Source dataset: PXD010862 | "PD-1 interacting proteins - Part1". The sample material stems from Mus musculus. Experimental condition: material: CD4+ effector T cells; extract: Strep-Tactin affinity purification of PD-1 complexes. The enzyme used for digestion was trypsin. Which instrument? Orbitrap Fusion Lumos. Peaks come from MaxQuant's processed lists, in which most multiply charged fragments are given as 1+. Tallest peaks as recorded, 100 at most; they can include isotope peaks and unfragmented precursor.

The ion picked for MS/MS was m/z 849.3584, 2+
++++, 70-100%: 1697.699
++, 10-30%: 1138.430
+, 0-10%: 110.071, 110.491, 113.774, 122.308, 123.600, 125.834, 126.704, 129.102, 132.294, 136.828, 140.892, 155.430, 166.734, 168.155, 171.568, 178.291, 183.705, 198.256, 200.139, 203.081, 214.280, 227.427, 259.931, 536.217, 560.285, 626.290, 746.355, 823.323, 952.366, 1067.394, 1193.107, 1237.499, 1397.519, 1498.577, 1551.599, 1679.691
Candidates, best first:
#1 AKTC(cam)VADESAENC(cam)DK (99%)
Modified residues: carbamidomethylation on C4 and carbamidomethylation on C13 | Molecular formula: C65H108N20O29S2 | Cleavages seen: 9 of 14 | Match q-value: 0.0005 | Protein's organism: Homo sapiens | Specificity: one end was not made by the enzyme
Annotated peaks: 536.217 y(4) | 823.323 y(7) | 952.366 y(8) | 1067.394 y(9) | 1138.430 y(10) | 1237.499 y(11) | 1397.519 y(12) | 1498.577 y(13) | 200.139 b(2) | 560.285 b(5) | 746.355 b(7) | 1551.599 b(14) | 129.102 y(1)-H2O | 1697.699 prec